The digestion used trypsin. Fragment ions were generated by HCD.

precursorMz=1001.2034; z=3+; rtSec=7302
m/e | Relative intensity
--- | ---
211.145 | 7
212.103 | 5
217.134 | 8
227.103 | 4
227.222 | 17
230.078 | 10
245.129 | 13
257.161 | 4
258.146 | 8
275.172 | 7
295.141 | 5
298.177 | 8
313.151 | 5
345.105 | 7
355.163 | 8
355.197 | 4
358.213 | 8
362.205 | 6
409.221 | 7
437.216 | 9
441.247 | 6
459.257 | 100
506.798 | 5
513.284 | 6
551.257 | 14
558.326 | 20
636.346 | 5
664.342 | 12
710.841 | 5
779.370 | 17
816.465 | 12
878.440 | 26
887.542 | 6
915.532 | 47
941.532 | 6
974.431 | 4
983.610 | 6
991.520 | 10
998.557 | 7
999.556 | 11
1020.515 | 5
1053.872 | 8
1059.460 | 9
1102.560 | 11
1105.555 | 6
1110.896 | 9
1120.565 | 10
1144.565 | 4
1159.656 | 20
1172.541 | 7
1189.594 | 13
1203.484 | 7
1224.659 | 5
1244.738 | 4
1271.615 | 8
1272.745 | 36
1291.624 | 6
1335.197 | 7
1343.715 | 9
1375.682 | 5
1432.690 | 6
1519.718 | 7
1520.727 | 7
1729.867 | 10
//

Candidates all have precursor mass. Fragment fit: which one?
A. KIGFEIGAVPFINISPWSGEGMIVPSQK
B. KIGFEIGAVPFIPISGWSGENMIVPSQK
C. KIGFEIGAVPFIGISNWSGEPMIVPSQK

B, which is KIGFEIGAVPFIPISGWSGENMIVPSQK.

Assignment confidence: 99%
Fragment ions:
459.257: y4
915.532: b9
1272.745: b12
558.326: y5
1159.656: b11
245.129: PF internal
1189.594: y11
816.465: b8
1102.560: y10
1729.867: y16
217.134: PF-CO internal
298.177: PIS internal
358.213: PFI internal
258.146: y2-NH3
211.145: IP internal
1520.727: y14 13C
1519.718: y14
275.172: y2
362.205: y3
887.542: a9
1432.690: y13
441.247: y4-H2O
506.798: b10^2
1375.682: y12
313.151: PSQ internal
295.141: PSQ-H2O internal
257.161: y2-H2O
355.197: PISG internal
1244.738: a12